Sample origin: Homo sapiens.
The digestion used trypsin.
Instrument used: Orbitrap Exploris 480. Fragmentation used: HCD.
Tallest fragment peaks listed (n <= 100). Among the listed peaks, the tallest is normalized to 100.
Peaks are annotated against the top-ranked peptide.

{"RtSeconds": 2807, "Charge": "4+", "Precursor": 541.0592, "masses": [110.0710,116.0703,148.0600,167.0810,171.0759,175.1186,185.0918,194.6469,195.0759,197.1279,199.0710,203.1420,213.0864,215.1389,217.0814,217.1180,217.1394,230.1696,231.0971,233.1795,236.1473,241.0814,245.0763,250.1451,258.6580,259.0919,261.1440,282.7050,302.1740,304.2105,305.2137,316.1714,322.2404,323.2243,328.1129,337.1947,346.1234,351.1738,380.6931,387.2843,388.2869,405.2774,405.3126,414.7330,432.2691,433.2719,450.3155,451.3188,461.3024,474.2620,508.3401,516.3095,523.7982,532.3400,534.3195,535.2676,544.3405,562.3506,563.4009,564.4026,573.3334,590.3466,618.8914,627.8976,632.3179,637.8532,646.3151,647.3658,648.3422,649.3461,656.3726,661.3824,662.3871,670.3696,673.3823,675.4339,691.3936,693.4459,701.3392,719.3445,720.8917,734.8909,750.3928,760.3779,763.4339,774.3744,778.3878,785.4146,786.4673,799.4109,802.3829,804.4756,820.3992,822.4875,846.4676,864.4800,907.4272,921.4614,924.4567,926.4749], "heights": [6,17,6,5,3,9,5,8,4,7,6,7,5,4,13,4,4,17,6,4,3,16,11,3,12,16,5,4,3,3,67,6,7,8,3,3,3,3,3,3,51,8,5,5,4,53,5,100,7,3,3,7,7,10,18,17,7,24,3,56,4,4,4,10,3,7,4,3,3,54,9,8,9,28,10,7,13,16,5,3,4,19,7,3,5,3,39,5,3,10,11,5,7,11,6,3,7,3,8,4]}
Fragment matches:
- 451.3188: y1 +K[TMTpro]
- 564.4026: y2 +L
- 282.7050: y2^2
- 693.4459: y3 +E
- 822.4875: y4 +E
- 627.8976: y5^2 +K[TMTpro]
- 433.2719: b1 +[TMTpro]-Q
- 534.3195: b2 +T
- 649.3461: b3 +D
- 778.3878: b4 +E
- 907.4272: b5 +E
- 670.3696: b6^2 +K[TMTpro]
- 734.8909: b7^2 +E
- 799.4109: b8^2 +E
- 675.4339: y3-18
- 804.4756: y4-18
- 618.8914: y5-18^2
- 516.3095: b2-18
- 632.3179: b3-17
- 760.3779: b4-18
- 405.2774: a1
- 750.3928: a4
- 199.0710: int(TD-18)
- 217.0814: int(TD)
- 231.0971: int(EE-28)
- 241.0814: int(EE-18)
- 245.0763: int(DE)
- 259.0919: int(EE)
- 328.1129: int(TDE-18)
- 346.1234: int(TDE)
- 544.3405: int(EK[TMTpro]-18)
- 562.3506: int(EK[TMTpro])
- 673.3823: int(EEK[TMTpro]-18)
- 691.3936: int(EEK[TMTpro])
- 305.2137: whole tag
Rank 1: [TMTpro]-QTDEEK[TMTpro]EELK[TMTpro]
Estimated confidence: 99%
Chemical formula: C75[13C]21H160N16[15N]6O32
Share of listed intensity explained: 61%
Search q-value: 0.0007
Protein match: Adipocyte enhancer-binding protein 1 (AEBP1, Q8IUX7)
Position in protein: 331-340
Taxon: Homo sapiens
Neutral mass: 2160.208 Da
Order taken from the database: none